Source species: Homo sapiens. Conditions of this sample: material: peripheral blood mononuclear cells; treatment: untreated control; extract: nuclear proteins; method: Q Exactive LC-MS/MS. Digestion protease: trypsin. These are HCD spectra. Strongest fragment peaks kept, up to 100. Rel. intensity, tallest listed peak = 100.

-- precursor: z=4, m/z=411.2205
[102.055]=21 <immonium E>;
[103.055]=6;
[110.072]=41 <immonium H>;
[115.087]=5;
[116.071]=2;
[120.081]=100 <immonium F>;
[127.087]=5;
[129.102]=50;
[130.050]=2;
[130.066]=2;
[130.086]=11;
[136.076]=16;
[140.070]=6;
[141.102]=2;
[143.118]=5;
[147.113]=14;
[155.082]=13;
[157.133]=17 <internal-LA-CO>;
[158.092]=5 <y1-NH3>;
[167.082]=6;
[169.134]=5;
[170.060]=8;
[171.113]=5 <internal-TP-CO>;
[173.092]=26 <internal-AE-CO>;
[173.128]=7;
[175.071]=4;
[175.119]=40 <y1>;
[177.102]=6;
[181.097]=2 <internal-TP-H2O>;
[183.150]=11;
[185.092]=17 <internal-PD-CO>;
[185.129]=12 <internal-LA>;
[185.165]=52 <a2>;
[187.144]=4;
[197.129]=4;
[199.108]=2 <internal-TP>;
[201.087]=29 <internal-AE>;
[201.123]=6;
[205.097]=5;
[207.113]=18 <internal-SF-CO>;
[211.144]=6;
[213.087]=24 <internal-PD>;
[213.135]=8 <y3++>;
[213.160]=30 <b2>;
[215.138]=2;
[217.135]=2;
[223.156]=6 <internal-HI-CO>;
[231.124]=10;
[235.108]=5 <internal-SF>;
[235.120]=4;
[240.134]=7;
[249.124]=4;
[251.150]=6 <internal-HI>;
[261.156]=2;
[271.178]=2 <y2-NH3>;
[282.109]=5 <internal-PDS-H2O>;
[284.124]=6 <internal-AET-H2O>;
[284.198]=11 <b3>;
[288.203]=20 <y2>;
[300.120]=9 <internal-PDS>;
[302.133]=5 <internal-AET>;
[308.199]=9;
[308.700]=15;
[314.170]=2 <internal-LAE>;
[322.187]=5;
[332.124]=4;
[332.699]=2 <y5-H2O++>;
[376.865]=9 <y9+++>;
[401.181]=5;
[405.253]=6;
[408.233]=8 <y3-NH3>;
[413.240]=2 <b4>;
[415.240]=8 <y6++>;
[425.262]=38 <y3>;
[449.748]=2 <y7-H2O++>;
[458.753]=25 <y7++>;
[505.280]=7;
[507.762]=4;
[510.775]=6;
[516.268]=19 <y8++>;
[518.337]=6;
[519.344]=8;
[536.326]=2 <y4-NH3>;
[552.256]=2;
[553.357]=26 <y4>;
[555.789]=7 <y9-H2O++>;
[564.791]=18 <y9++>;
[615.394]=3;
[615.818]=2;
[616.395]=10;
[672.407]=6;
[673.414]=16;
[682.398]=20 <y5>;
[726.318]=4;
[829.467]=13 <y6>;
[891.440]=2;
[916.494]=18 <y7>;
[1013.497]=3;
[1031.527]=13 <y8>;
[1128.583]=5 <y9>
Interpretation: VLAETPDSFEKHIR [99%]
Mods: none | Chemical formula: C73H116N20O23 | Mass error: +0.4 ppm | Bond coverage: 12 of 13 | Source protein: Nuclear pore complex protein Nup88 (NUP88, Q99567) | Residues whose order the peaks leave open: V1-L2